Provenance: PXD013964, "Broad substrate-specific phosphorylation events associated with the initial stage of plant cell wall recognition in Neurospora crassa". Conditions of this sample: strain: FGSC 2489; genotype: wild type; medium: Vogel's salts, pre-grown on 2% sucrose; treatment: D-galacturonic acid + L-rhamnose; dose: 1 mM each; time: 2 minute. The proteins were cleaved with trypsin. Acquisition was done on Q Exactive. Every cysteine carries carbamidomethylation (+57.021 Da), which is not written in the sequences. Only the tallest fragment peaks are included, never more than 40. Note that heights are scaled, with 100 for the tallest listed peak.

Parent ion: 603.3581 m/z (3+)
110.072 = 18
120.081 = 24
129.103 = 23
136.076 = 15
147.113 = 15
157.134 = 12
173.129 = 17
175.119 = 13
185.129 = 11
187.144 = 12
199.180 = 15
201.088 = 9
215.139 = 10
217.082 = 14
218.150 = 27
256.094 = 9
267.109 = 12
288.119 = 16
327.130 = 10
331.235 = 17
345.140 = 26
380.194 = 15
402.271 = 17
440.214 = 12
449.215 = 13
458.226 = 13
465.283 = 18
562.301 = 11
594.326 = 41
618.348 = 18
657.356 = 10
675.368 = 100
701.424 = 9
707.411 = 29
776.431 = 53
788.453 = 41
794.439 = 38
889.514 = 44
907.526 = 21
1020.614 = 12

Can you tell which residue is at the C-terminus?
K, that is, lysine.

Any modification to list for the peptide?
No, there is none to report.

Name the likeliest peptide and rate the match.
TLIHEISLLLGSEALAK
Confidence in the match: high, 99%
Alternatives: none found

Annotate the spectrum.
| m/z | ion |
|---|---|
| 110.072 | imm H |
| 129.103 | y1-H2O |
| 147.113 | y1 |
| 157.134 | int(AL-CO) |
| 185.129 | int(AL) |
| 187.144 | a2 |
| 201.088 | int(EA) |
| 215.139 | b2 |
| 217.082 | int(SE) |
| 218.150 | y2 |
| 267.109 | int(HE) |
| 288.119 | int(SEA) |
| 331.235 | y3 |
| 345.140 | int(GSEA) |
| 380.194 | int(IHE) |
| 402.271 | y4 |
| 465.283 | b4 |
| 594.326 | b5 |
| 618.348 | y6 |
| 657.356 | y7-H2O |
| 675.368 | y7 |
| 707.411 | b6 |
| 776.431 | b7-H2O |
| 788.453 | y8 |
| 794.439 | b7 |
| 889.514 | b8-H2O |
| 907.526 | b8 |
| 1020.614 | b9 |

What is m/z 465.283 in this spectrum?
m/z: 465.283 | Ion: b4 | Description: the first 4 residues (TLIH), charge 1+